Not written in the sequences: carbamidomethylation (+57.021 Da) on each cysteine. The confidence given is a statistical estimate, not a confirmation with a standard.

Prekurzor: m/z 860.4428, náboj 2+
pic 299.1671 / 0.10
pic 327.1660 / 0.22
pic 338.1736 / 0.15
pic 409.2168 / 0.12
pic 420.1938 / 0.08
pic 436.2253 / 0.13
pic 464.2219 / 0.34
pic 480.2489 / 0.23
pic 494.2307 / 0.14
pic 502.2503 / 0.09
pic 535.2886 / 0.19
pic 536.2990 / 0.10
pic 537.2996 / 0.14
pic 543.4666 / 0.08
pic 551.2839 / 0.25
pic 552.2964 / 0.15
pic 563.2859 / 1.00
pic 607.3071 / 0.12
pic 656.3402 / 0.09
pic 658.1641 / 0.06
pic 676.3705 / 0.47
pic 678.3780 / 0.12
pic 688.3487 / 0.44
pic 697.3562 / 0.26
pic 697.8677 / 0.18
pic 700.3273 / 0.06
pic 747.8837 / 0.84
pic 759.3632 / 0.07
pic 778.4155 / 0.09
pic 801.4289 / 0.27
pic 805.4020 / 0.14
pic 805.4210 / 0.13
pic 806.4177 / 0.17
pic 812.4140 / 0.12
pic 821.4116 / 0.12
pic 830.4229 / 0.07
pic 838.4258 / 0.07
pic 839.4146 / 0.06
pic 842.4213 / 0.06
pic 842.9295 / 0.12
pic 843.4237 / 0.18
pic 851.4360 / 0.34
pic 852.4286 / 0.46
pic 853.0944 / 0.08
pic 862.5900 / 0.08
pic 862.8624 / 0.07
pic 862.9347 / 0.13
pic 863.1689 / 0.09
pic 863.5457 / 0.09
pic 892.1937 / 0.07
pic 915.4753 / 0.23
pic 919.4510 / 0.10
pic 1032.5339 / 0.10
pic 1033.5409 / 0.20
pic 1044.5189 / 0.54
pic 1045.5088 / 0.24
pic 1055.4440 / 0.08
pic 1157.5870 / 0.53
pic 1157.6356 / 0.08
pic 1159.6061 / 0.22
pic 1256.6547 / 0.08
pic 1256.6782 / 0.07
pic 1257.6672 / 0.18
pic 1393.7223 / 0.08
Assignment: PQTHVIENLHAAAYR
ID confidence: very high, 99%
Molecular formula: C76H118N24O22; Calculated monoisotopic mass: 1718.8853 Da; Precursor mass error: -8.3 ppm; Bond coverage: 12 of 14; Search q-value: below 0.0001; Precursor neutral mass: 1718.871 Da; Peptide ends: one end was not made by the enzyme
Matched peaks:
  563.2859 b5+
  747.8837 y13++
  1044.5189 y9+
  1157.5870 y10+
  676.3705 b6+
  688.3487 y6+
  464.2219 b4+
  851.4360 precursor-H2O++
  801.4289 y7+
  697.3562 y12++
  551.2839 y5+
  480.2489 y4+
  915.4753 y8+
  327.1660 b3+
  338.1736 y2+
  494.2307 int ENLH
  805.4210 b7+
  436.2253 a4+
  409.2168 y3+
  1032.5339 b9+
  299.1671 a3+
  919.4510 b8+
  656.3402 b12++
  1393.7223 y12+
  1256.6782 y11+

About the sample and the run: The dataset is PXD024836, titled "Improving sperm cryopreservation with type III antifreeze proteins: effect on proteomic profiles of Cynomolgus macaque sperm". Sample details: organism: Macaca fascicularis; material: sperm. Peptides were produced with trypsin as the protease. MS used: timsTOF Pro.